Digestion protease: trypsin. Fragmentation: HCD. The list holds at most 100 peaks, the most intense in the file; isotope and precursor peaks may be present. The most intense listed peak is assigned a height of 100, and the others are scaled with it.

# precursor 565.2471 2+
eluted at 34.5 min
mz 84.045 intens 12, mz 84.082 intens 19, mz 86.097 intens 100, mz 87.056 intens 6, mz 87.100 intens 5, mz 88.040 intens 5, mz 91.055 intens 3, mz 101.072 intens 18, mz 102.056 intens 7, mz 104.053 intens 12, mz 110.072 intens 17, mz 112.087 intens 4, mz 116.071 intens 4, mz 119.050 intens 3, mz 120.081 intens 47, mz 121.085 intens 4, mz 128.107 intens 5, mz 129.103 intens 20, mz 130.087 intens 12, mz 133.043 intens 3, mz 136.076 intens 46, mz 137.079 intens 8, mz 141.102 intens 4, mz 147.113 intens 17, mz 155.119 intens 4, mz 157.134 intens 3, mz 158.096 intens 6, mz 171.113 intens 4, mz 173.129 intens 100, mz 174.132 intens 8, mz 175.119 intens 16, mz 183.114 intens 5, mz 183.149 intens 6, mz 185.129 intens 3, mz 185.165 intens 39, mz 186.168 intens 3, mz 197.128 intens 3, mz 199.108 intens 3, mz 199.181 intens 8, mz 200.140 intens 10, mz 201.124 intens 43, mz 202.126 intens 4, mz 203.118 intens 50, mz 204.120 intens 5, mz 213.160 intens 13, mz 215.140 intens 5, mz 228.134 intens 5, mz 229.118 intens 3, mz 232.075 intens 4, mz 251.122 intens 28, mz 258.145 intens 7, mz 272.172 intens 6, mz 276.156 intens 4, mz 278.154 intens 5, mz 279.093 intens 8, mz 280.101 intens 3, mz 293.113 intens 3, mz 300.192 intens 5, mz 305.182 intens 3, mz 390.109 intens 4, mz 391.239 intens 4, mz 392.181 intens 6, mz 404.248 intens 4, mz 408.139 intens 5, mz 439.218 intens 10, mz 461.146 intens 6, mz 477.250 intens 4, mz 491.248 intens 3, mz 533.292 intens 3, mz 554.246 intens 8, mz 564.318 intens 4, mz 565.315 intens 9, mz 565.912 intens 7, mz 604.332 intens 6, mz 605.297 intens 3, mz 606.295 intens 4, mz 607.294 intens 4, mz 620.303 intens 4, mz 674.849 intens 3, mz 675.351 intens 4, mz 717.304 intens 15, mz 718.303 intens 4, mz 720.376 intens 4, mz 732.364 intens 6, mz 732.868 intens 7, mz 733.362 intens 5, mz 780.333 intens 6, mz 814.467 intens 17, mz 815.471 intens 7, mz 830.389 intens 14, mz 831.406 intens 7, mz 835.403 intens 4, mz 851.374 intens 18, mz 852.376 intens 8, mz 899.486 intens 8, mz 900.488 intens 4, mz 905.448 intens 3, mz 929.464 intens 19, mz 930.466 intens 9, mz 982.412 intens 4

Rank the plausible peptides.
- FMAC(cam)NDLMK 0.99

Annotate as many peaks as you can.
immonium L/I (86.097), immonium F (120.081), a2 (251.122), y1-H2O (129.103), immonium K-NH3 (84.082), y7 (851.374), y1 (147.113), immonium M (104.053), y1-NH3 (130.087), y7 M+1 (852.376), immonium N (87.056), internal AC(cam)ND (461.146), y6 (780.333), y2 (278.154), immonium D (88.040), immonium L/I M+1 (87.100), y3 (391.239), y5 (620.303), internal C(cam)ND (390.109), immonium F M+1 (121.085), y8 (982.412), immonium C(cam) (133.043)